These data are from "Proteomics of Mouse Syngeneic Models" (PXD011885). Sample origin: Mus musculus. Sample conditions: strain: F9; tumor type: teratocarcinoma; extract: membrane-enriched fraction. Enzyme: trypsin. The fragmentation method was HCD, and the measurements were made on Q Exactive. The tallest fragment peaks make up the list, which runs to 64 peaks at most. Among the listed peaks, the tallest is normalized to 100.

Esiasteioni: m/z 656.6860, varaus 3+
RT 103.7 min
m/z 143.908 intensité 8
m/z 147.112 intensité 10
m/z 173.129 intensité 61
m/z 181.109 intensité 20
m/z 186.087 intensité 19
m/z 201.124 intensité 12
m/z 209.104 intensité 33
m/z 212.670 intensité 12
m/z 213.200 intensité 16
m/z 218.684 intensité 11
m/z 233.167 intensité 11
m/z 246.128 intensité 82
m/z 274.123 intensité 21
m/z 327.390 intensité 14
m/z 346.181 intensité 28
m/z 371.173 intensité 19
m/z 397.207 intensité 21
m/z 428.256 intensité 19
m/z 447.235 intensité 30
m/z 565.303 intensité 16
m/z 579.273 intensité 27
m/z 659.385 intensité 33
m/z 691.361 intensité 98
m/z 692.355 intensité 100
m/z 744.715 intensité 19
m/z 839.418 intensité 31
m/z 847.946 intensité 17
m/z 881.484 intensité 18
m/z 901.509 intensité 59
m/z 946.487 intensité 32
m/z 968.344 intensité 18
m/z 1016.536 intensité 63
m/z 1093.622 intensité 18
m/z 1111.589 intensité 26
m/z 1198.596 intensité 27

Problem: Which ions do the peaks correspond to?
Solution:
147.112  y1
659.385  y6
901.509  y8
1016.536  y9
565.303  y10(2+)
209.104  b2
579.273  b5
692.355  b6
839.418  b7
1111.589  y10-18
181.109  a2
371.173  int PC[Carbamidomethyl]I

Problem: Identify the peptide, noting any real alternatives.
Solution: HAPC[Carbamidomethyl]ILFIDEIDAIGRK
Confidence: 0.99
Lower-ranked matches: nothing close

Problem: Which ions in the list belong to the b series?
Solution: b2, b5, b6 and b7.

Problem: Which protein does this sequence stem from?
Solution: Mitochondrial inner membrane m-AAA protease component AFG3L1 (Afg3l1, Q920A7), residues 391 to 407.